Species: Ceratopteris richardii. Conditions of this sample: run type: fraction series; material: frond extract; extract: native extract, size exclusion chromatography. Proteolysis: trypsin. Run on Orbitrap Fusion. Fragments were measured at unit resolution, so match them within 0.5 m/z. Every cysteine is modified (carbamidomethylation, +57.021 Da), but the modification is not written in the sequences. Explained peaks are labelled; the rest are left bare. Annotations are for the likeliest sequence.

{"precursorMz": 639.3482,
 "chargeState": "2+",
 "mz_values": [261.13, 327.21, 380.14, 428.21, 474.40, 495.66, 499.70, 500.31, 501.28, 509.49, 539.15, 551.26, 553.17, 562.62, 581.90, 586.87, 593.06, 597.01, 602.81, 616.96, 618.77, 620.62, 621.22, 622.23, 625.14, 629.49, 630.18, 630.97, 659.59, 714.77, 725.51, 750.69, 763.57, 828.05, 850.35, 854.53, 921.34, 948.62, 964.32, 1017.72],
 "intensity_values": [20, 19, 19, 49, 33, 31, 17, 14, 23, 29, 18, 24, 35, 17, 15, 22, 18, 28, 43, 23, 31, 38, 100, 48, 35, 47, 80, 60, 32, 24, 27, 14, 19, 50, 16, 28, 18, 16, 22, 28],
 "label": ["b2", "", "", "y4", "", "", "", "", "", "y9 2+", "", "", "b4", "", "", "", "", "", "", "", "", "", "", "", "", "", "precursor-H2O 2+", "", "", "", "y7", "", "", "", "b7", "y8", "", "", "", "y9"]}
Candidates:
1. FIYESPLPVGR (0.90)
PTMs: none
Mass error: +0.2 ppm
Explained intensity: 25%
Bond coverage: 4 of 10
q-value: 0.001
Observed mass: 1276.682 Da
Order taken from the database: F1-I2, S5-L7, P8-R11